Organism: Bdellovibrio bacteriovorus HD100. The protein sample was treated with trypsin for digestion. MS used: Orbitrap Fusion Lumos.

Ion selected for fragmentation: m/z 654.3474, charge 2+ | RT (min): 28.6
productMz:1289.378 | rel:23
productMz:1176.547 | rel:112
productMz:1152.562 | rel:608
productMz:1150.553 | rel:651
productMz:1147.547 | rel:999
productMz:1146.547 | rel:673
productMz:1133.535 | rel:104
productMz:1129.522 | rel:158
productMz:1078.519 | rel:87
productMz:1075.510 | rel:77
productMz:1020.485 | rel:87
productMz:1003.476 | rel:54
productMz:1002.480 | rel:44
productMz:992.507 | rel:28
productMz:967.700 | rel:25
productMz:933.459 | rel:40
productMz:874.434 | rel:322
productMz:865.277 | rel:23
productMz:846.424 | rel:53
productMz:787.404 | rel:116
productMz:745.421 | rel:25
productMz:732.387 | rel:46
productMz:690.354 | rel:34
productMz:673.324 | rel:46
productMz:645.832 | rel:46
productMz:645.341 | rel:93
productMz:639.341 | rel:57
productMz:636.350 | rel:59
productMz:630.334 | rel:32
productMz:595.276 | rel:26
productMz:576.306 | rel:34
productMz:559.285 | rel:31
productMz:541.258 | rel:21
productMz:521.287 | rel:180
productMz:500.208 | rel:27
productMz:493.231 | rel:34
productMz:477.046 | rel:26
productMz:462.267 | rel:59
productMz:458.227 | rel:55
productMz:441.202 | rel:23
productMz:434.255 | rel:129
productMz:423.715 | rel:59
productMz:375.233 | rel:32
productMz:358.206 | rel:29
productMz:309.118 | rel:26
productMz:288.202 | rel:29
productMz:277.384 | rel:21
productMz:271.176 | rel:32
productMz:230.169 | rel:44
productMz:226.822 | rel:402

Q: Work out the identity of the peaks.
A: y2 +IR = 288.20, y3 +S = 375.23, y4 +S = 462.27, y5 +N = 576.31, y6 +N = 690.35, y7 +P = 787.40, y8 +S = 874.43, b1 +[TMTpro]-E = 434.26, b2 +S = 521.29, b4 +PN = 732.39, b5 +N = 846.42, b6 +S = 933.46, b7 +S = 1020.49, y2-NH3 = 271.18, y3-NH3 = 358.21, y5-NH3 = 559.29, y6-NH3 = 673.32, b7-H2O = 1002.48, b7-NH3 = 1003.48, parent-H2O 2+ = 645.34, parent-NH3 2+ = 645.83, internal PNNSS = 500.21

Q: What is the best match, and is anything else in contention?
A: [TMTpro]-ESPNNSSIR (confidence 99%)

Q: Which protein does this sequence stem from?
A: Acetyltransferase (Bd1838, Q6MM10), residues 133 to 141.

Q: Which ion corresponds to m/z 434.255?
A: For m/z 434.255, the assignment is b1: the first residue (E), charge 1+.

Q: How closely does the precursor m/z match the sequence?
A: The calculated m/z comes out at 654.3474, for an error of 0.0 ppm.